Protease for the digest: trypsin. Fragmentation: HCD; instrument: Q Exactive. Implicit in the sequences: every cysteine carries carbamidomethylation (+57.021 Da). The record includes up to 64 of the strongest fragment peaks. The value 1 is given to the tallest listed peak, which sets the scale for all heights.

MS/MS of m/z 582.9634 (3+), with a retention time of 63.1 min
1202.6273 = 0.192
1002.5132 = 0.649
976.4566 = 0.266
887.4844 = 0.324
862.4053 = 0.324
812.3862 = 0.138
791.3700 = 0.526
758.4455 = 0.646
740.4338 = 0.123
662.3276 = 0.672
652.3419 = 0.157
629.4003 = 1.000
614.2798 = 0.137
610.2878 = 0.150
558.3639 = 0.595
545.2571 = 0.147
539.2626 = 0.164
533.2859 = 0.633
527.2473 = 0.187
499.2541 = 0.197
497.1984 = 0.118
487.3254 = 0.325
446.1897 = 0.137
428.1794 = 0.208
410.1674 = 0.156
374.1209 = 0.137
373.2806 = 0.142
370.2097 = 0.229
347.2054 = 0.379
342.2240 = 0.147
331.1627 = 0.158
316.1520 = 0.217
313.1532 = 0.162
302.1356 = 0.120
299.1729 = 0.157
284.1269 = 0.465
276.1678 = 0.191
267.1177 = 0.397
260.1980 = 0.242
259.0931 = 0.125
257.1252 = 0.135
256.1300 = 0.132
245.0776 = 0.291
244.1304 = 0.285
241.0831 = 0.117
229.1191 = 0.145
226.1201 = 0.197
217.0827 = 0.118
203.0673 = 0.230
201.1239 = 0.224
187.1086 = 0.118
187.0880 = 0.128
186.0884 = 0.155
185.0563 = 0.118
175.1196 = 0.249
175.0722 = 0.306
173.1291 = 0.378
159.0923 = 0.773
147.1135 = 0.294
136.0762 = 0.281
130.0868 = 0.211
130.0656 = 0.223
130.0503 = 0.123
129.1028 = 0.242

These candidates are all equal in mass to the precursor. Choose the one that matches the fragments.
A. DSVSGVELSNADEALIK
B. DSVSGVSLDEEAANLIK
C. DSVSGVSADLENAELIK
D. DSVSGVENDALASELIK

DSVSGVSLDEEAANLIK, option B. Count the b and y ions that match: 8 for A, 14 for B, 8 for C and 8 for D.

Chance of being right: 99%
Fragment ions:
- y1-18, 129.1028
- y1-17, 130.0868
- y1, 147.1135
- SL-28 internal, 173.1291
- a2, 175.0722
- b2-18, 185.0563
- AN internal, 186.0884
- SV internal, 187.1086
- SL internal, 201.1239
- b2, 203.0673
- DE-28 internal, 217.0827
- VSG-18 internal, 226.1201
- LD internal, 229.1191
- EE-18 internal, 241.0831
- VSG internal, 244.1304
- DE internal, 245.0776
- AAN internal, 257.1252
- EE internal, 259.0931
- y2, 260.1980
- b3-18, 284.1269
- ANL internal, 299.1729
- b3, 302.1356
- SLD internal, 316.1520
- SVSG internal, 331.1627
- AANL internal, 370.2097
- y3, 373.2806
- DEE internal, 374.1209
- b5-18, 428.1794
- b5, 446.1897
- y4, 487.3254
- b6-18, 527.2473
- b6, 545.2571
- y5, 558.3639
- b7-18, 614.2798
- y6, 629.4003
- y7-18, 740.4338
- y7, 758.4455
- y8, 887.4844
- y9, 1002.5132
- y11, 1202.6273
Probable second peptide in the scan: MYSSLWNAEEWATR [z=3] - y1 175.1196, y2 276.1678, y3 347.2054, y4 533.2859, y5 662.3276, y6 791.3700, y7 862.4053, y8 976.4566